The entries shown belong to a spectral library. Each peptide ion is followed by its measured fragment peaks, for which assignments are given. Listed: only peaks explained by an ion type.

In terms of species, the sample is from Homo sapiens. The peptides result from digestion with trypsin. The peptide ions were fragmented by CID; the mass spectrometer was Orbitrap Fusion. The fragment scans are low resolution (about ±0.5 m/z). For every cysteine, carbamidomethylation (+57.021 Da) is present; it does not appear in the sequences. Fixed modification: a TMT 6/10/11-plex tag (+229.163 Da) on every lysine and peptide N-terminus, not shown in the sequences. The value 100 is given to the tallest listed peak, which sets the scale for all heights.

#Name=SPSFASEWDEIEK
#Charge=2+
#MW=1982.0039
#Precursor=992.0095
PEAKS
376.33 (42%) [y1]
505.37 (21%) [y2]
618.36 (33%) [y3]
620.35 (23%) [a4]
648.29 (22%) [b4]
719.31 (36%) [b5]
747.39 (77%) [y4]
806.25 (20%) [b6]
833.88 (22%) [y12 2+]
862.26 (34%) [y5]
935.28 (59%) [b7]
936.47 (22%) [b7 isotope]
982.78 (50%) [p-H2O 2+]
1048.22 (41%) [y6]
1159.48 (21%) [y7-H2O]
1177.22 (22%) [y7]
1218.35 (20%) [b9-H2O]
1236.31 (100%) [b9]
1237.35 (25%) [b9 isotope]
1264.39 (49%) [y8]
1335.44 (39%) [y9]
1365.57 (46%) [b10]
1478.78 (21%) [b11]
1607.74 (36%) [b12]
1666.93 (94%) [y12]
1667.88 (28%) [y12 isotope]
//
Confidence in the match: near certain

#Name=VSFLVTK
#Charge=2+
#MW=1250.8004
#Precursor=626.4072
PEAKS
301.28 (25%) [a1]
329.24 (40%) [b1]
376.30 (53%) [y1]
416.28 (22%) [b2]
477.38 (70%) [y2]
535.29 (13%) [a3]
563.43 (53%) [b3]
576.38 (65%) [y3]
577.38 (9%) [y3 isotope]
617.46 (88%) [p-H2O 2+]
676.30 (57%) [b4]
677.37 (24%) [b4 isotope]
689.32 (43%) [y4]
690.41 (9%) [y4 isotope]
775.38 (46%) [b5]
776.53 (10%) [b5 isotope]
836.35 (29%) [y5]
837.50 (11%) [y5 isotope]
876.55 (28%) [b6]
923.38 (100%) [y6]
924.42 (18%) [y6 isotope]
//
Confidence in the match: near certain

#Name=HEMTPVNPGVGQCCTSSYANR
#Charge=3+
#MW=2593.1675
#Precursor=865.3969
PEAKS
360.22 (3%) [y3]
520.08 (16%) [b7 2+]
597.14 (19%) [b9 2+]
610.29 (5%) [y5]
646.69 (14%) [b10 2+]
697.35 (7%) [y6]
728.38 (14%) [b4]
729.48 (5%) [b4 isotope]
779.24 (100%) [y14 2+]
798.29 (4%) [y7]
819.13 (11%) [b13 2+]
836.35 (20%) [y15 2+]
924.30 (15%) [b6]
925.56 (10%) [y17-NH3 2+]
958.20 (6%) [y8]
959.21 (3%) [y8 isotope]
992.83 (4%) [b16 2+]
1038.26 (44%) [b7]
1118.12 (18%) [y9 or b18 2+]
1153.54 (8%) [b19 2+]
1246.26 (3%) [y10]
1247.21 (3%) [y10 isotope]
1291.44 (5%) [b10]
1292.44 (4%) [b10 isotope]
1303.31 (16%) [y11]
1304.27 (14%) [y11 isotope]
1402.53 (2%) [y12]
//
Confidence in the match: near certain

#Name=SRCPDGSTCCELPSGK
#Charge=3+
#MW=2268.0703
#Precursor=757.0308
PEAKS
309.20 (5%) [y4 2+]
423.32 (40%) [b5 2+]
473.30 (2%) [b2]
520.37 (11%) [y3]
521.37 (1%) [y3 isotope]
599.29 (2%) [y4-H2O]
616.31 (6%) [b3-NH3]
617.34 (100%) [y4]
618.50 (16%) [y4 isotope]
625.91 (4%) [b9 2+]
730.42 (13%) [y5 or b4]
770.38 (91%) [y12 2+ or b11 2+]
826.86 (90%) [b12 2+]
845.23 (10%) [b5]
875.39 (4%) [b13 2+]
918.83 (3%) [b14 2+]
1424.63 (12%) [y11]
1652.73 (5%) [b12]
1653.72 (2%) [b12 isotope]
//
Confidence in the match: near certain